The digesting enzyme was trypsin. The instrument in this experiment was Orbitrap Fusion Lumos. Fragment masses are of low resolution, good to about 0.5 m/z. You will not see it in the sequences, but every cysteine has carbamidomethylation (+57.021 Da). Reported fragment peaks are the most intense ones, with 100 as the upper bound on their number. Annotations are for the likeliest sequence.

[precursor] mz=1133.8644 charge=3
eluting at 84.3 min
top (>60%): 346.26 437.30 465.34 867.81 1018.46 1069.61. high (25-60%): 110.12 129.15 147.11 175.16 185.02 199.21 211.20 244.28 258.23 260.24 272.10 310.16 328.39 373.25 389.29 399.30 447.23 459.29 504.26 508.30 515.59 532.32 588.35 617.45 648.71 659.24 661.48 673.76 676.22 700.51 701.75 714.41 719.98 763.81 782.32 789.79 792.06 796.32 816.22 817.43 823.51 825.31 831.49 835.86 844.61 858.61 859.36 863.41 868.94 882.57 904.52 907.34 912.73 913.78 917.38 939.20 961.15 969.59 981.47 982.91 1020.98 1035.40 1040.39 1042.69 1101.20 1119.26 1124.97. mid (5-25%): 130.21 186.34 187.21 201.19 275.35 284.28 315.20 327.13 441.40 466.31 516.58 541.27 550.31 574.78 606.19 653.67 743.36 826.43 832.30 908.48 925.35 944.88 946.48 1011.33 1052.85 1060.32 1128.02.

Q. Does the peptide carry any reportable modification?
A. No, there is none to report.

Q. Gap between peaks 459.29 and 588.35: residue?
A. The peaks are 129.06 apart, matching glutamate (E) with residue mass 129.04.

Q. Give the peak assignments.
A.
y1: 147.11
y2: 275.35
y3: 346.26
y5: 532.32
y6: 661.48
y8: 907.34
y9: 1035.40
y10++: 574.78
y27+++: 981.47
b2: 244.28
b4: 459.29
b5: 588.35
b6: 659.24
b7: 796.32
b8: 925.35
b16++: 867.81
b17++: 917.38
b18++: 982.91
b19++: 1018.46
b29+++: 1042.69
y1-H2O: 129.15
p-H2O+++: 1128.02
immonium H: 110.12

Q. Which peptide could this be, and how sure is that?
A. ENSQEAHEAIRPSDVAVMAESLKDMEADAQK - very high

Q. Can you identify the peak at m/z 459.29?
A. It is b4 at m/z 459.29: the first 4 residues (ENSQ), charge 1+.

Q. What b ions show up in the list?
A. b2, b4, b5, b6, b7, b8, b16, b17, b18, b19 and b29.

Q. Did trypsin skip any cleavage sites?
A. Missed cleavages: 1; C-terminal to K23.

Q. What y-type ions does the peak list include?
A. y1, y2, y3, y5, y6, y8, y9, y10 and y27.